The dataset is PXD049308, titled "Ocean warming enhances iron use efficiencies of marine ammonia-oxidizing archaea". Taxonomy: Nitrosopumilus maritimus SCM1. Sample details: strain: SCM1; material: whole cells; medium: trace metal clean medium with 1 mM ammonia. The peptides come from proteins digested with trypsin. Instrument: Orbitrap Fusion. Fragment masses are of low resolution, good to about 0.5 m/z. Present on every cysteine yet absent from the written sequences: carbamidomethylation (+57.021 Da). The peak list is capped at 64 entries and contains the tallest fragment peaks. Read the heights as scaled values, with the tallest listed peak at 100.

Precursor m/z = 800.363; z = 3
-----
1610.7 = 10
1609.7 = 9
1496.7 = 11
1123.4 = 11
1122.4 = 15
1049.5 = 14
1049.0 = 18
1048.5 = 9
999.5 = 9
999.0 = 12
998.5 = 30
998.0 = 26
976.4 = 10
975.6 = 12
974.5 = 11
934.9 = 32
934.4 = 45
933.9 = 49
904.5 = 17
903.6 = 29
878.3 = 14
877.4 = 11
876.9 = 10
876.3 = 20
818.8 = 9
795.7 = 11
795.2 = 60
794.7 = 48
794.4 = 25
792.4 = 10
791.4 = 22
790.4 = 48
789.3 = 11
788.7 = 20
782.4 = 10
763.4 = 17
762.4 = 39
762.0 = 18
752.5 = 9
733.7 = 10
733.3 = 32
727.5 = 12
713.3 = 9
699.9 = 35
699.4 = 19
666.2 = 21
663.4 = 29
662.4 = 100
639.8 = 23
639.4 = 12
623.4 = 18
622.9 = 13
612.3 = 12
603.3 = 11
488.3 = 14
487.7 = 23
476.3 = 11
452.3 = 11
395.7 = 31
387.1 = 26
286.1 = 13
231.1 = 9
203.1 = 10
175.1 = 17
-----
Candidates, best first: {"DSTTKDDDEDTSDALKGESTIR": 0.99}
Modifications: none; Monoisotopic mass: 2398.0620 Da; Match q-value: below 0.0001; From protein: Threonine--tRNA ligase (thrS, A9A2B1); Location: 136-157; Taxon: Nitrosopumilus maritimus; Stretches of unproven order: E9-D10, S12-D13, G17-E18, S19-I21
Interpreted peaks:
-----
1610.7 = 10 (b15 M+1)
1609.7 = 9 (b15)
1496.7 = 11 (b14)
1123.4 = 11 (b10 M+1)
1122.4 = 15 (b10)
1049.5 = 14 (n/a)
1049.0 = 18 (n/a)
1048.5 = 9 (y19 2+)
999.5 = 9 (n/a)
999.0 = 12 (n/a)
998.5 = 30 (n/a)
998.0 = 26 (y18 2+)
976.4 = 10 (n/a)
975.6 = 12 (n/a)
974.5 = 11 (y9)
934.9 = 32 (n/a)
934.4 = 45 (n/a)
933.9 = 49 (y17 2+)
904.5 = 17 (y8 M+1)
903.6 = 29 (y8)
878.3 = 14 (b8)
877.4 = 11 (n/a)
876.9 = 10 (n/a)
876.3 = 20 (y16 2+)
818.8 = 9 (y15 2+)
795.7 = 11 (n/a)
795.2 = 60 (n/a)
794.7 = 48 (parent-H2O 3+)
794.4 = 25 (n/a)
792.4 = 10 (n/a)
791.4 = 22 (y7 M+1)
790.4 = 48 (y7)
789.3 = 11 (n/a)
788.7 = 20 (n/a)
782.4 = 10 (n/a)
763.4 = 17 (n/a)
762.4 = 39 (y21 3+)
762.0 = 18 (n/a)
752.5 = 9 (y14-H2O 2+)
733.7 = 10 (n/a)
733.3 = 32 (y20 3+)
727.5 = 12 (n/a)
713.3 = 9 (b13 2+)
699.9 = 35 (n/a)
699.4 = 19 (n/a)
666.2 = 21 (n/a)
663.4 = 29 (y6 M+1)
662.4 = 100 (y6)
639.8 = 23 (n/a)
639.4 = 12 (y12 2+)
623.4 = 18 (y17 3+)
622.9 = 13 (n/a)
612.3 = 12 (b11 2+)
603.3 = 11 (b11-H2O 2+)
488.3 = 14 (n/a)
487.7 = 23 (y9 2+)
476.3 = 11 (y4)
452.3 = 11 (y8 2+)
395.7 = 31 (y7 2+)
387.1 = 26 (b4-H2O or y11-H2O 3+)
286.1 = 13 (b3-H2O)
231.1 = 9 (n/a)
203.1 = 10 (b2)
175.1 = 17 (y1)
-----